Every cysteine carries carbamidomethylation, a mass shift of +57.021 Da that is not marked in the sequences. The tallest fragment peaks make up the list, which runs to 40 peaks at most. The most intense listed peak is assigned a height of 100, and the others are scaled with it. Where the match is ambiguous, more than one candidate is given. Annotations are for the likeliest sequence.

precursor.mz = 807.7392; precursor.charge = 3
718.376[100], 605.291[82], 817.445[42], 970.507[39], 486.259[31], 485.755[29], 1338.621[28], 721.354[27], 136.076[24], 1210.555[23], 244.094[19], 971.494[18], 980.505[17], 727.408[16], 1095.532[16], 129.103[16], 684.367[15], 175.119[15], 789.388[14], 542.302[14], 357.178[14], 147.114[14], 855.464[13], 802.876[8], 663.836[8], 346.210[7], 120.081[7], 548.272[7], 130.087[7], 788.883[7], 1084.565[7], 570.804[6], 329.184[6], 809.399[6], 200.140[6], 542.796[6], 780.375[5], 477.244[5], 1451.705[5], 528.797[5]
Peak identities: 147.114 y1 +K; 346.210 y3 +QA; 548.272 y5 +SD; 605.291 y6 +G; 718.376 y7 +I; 817.445 y8 +V; 980.505 y9 +Y; 1095.532 y10 +D; 1210.555 y11 +D; 1338.621 y13 +GA; 1451.705 y14 +L; 727.408 b6; 855.464 b7 +Q; 970.507 b8 +D; 485.755 b8^2+; 542.302 b9^2+ +L; 570.804 b10^2+ +G; 663.836 b12^2+ +AD; 721.354 b13^2+ +D; 802.876 b14^2+ +Y; 129.103 y1-H2O; 130.087 y1-NH3; 200.140 y2-H2O; 329.184 y3-NH3; 477.244 b8-NH3^2+; 244.094 internal-QD; 357.178 internal-LQD; 136.076 immonium Y; 486.259 b8^2+ 13C
Matches:
1) KREEALQDLGADDYVIGSDQAK (prob. 0.99)
PTMs: none
Theoretical neutral mass: 2420.1819 Da
Protein: Cinnamyl alcohol dehydrogenase 5 (CAD5, O49482)
Location: 216-237
Species: Arabidopsis thaliana
Observed mass: 2420.196 Da

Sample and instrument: Sample source (organism): Arabidopsis thaliana. Cleavage enzyme: trypsin. Analysis was carried out on Q Exactive.